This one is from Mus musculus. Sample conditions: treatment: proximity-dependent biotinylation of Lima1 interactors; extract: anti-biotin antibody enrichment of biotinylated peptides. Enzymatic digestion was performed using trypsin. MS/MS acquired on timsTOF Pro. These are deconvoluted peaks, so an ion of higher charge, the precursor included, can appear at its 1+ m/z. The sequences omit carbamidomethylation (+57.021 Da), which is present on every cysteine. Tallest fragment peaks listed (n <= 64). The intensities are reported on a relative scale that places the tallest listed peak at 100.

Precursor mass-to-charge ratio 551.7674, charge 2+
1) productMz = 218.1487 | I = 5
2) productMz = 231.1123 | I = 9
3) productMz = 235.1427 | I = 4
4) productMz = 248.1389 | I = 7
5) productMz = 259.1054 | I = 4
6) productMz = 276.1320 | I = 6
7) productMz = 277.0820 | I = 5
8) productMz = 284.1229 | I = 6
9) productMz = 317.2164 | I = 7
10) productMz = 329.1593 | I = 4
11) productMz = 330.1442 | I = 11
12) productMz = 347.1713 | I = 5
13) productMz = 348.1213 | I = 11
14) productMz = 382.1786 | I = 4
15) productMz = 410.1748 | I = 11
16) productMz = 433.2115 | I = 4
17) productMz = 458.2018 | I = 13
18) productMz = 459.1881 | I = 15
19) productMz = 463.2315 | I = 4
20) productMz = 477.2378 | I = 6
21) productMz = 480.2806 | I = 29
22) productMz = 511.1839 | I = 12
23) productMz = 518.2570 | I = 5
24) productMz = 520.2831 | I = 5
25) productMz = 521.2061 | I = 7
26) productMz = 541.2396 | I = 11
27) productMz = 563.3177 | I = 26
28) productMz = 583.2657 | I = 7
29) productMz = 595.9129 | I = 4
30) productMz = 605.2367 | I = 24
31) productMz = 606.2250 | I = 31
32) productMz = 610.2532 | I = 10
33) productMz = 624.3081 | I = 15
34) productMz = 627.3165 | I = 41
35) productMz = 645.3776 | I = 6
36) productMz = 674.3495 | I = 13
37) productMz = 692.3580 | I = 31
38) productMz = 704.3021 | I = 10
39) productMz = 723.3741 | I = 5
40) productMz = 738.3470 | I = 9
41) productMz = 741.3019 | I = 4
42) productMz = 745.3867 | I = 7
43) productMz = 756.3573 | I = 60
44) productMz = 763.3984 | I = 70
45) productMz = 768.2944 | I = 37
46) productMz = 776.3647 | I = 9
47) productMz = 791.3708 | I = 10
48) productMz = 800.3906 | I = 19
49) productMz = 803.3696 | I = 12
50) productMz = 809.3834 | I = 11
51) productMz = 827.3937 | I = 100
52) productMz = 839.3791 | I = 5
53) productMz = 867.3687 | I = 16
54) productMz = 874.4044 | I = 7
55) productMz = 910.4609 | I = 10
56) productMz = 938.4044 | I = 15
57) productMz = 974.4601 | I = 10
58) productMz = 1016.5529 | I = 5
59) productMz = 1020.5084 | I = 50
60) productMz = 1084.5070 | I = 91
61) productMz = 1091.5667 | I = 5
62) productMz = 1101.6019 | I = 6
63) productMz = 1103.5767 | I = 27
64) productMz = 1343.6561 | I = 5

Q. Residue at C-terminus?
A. Residue: lysine (K).

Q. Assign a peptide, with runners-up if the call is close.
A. QFAEM(+15.99)YVAK
Confidence: confident
Other contenders: none close

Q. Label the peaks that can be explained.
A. 218.1487 y2, 317.2164 y3, 480.2806 y4, 627.3165 y5, 756.3573 y6, 827.3937 y7, 974.4601 y8, 276.1320 b2, 347.1713 b3, 563.3177 y5-CH4SO, 692.3580 y6-CH4SO, 738.3470 y6-H2O, 763.3984 y7-CH4SO, 809.3834 y7-H2O, 910.4609 y8-CH4SO, 259.1054 b2-NH3, 329.1593 b3-H2O, 330.1442 b3-NH3, 458.2018 b4-H2O, 459.1881 b4-NH3, 605.2367 b5-H2O, 606.2250 b5-NH3, 768.2944 b6-H2O, 867.3687 b7-H2O, 938.4044 b8-H2O, 248.1389 a2, 277.0820 int(EM(+15.99)), 348.1213 int(AEM(+15.99)), 410.1748 int(M(+15.99)YV), 511.1839 int(AEM(+15.99)Y)

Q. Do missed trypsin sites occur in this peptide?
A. No.

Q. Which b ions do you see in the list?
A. b2 and b3.